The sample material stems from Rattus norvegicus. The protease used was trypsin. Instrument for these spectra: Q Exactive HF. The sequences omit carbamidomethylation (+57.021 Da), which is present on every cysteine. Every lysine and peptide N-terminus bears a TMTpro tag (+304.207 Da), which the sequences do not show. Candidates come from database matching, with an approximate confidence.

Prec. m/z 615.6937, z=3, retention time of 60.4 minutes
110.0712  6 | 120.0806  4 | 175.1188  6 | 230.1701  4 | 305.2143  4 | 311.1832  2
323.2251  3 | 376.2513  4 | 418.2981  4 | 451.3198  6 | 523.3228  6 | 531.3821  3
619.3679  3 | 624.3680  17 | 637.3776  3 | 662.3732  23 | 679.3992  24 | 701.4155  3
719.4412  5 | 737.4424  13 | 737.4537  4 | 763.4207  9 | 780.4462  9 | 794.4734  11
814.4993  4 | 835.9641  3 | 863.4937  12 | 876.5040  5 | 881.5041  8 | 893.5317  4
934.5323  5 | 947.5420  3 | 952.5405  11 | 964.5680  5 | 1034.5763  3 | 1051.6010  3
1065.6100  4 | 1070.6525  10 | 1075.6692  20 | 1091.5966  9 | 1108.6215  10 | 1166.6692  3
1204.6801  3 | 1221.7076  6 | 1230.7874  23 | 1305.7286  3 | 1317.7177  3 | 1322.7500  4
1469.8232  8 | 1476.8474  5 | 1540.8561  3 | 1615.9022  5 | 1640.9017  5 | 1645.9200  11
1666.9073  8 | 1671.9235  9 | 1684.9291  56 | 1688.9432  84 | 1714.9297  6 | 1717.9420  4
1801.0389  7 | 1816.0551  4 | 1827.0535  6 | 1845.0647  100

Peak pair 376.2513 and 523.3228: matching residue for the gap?
Gap: 147.0715 | Match: phenylalanine (F) | Residue mass: 147.0684

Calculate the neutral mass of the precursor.
That works out to 1844.059 Da: (m/z − 1.00728) × 3.

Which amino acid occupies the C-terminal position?
Arginine, written R.

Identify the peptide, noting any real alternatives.
AFTLGSALTPGRPPR
Probability: 99%
Not ruled out: nothing close

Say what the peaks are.
120.0806: immonium F | 175.1188: y1 | 305.2143: tag ion | 311.1832: int(PGR) | 376.2513: b1 | 523.3228: b2 | 624.3680: b3 | 662.3732: y6-NH3 | 679.3992: y6 | 719.4412: b4-H2O | 737.4537: b4 | 763.4207: y7-NH3 | 780.4462: y7 | 794.4734: b5 | 863.4937: b6-H2O | 876.5040: y8-NH3 | 881.5041: b6 | 893.5317: y8 | 934.5323: b7-H2O | 947.5420: y9-NH3 | 952.5405: b7 | 964.5680: y9 | 1034.5763: y10-NH3 | 1051.6010: y10 | 1091.5966: y11-NH3 | 1108.6215: y11 | 1166.6692: b9 | 1204.6801: y12-NH3 | 1221.7076: y12 | 1305.7286: y13-NH3 | 1322.7500: y13 | 1469.8232: y14 | 1476.8474: b12 | 1845.0647: parent

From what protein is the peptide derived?
SET binding factor 1 (Sbf1, M0RAP5), residues 1025 to 1039 (not unique: other genes encoding it, 1).

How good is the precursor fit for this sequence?
m/z (calc) = 615.6937; error = 0.0 ppm.